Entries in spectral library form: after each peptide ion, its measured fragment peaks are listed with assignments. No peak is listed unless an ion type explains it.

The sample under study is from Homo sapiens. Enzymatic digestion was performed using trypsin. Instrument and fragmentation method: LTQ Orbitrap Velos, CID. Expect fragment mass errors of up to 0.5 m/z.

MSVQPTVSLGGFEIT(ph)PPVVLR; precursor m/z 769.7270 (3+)
446.1	11	b_4+
487.8	19	y_8++
626.1	21	y_10++
646.1	10	y_11-NH3++
680.5	92	y_6+
681.5	40	y_6+ iso1
683.0	31	y_12++
723.9	13	b_14++
725.4	29	b_7-H2O+
726.3	12	b_7-H2O+ iso1
734.2	23	y_14-H3PO4++
739.5	17	y_13++
743.4	84	b_7+
814.3	14	b_15++ or b_16-H3PO4++
832.5	18	y_15++
861.5	61	y_7+
931.5	100	y_17++
974.6	19	y_8+
975.8	12	y_8+ iso1
1001.7	10	b_19-H2O++
1204.8	11	b_12+
1333.8	16	b_13+
1530.0	10	b_15-H3PO4+
Certainty: confident